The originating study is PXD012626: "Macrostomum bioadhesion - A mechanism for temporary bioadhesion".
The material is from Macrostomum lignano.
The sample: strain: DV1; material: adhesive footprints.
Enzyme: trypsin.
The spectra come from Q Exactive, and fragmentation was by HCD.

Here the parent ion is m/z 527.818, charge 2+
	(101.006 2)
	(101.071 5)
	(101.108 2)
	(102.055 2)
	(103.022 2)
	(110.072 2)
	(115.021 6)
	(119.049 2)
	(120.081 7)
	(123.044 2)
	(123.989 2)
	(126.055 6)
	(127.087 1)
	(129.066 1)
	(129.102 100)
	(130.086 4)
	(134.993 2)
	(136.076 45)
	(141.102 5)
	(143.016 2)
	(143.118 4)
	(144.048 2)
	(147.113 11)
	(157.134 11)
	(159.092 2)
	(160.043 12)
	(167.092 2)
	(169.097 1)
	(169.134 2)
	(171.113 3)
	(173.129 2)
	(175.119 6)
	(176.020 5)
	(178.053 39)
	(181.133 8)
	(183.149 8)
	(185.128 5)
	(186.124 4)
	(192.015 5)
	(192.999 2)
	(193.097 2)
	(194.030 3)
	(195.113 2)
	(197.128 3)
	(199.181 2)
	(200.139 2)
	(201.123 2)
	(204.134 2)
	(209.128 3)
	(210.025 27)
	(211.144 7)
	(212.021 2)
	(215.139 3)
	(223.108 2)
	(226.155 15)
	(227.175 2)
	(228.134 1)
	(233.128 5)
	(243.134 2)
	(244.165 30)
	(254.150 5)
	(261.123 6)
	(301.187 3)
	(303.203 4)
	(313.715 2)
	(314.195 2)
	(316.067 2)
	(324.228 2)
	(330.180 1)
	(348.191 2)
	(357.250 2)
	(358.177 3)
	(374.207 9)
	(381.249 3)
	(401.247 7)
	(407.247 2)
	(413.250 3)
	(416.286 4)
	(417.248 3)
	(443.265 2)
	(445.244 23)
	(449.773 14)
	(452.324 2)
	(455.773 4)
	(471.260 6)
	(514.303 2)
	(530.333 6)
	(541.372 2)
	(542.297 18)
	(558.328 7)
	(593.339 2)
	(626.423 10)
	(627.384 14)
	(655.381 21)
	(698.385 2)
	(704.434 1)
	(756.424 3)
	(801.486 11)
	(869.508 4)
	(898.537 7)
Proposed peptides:
1. [Carbamidomethyl]-VPPYLAIPK, probability 90%
Modified residues: carbamidomethylation on the N-terminus | Theoretical neutral mass: 1053.6223 Da | Matched intensity: 51% | Bonds covered: 7 of 8 | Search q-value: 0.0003 | Measured neutral mass: 1053.621 Da | Order not shown by the fragments: L5-A6
Labelled peaks:
  101.108 immonium K
  129.102 a1
  130.086 y1-NH3
  136.076 immonium Y
  147.113 y1
  226.155 a2
  244.165 y2
  254.150 b2
  348.191 int YLA
  357.250 y3
  358.177 int PPY
  374.207 int PYL
  401.247 y7++
  445.244 int PYLA
  449.773 y8++
  471.260 int PPYL
  541.372 y5
  542.297 int PPYLA
  558.328 int PYLAI
  655.381 int PPYLAI
  698.385 b6
  704.434 y6
  801.486 y7
  898.537 y8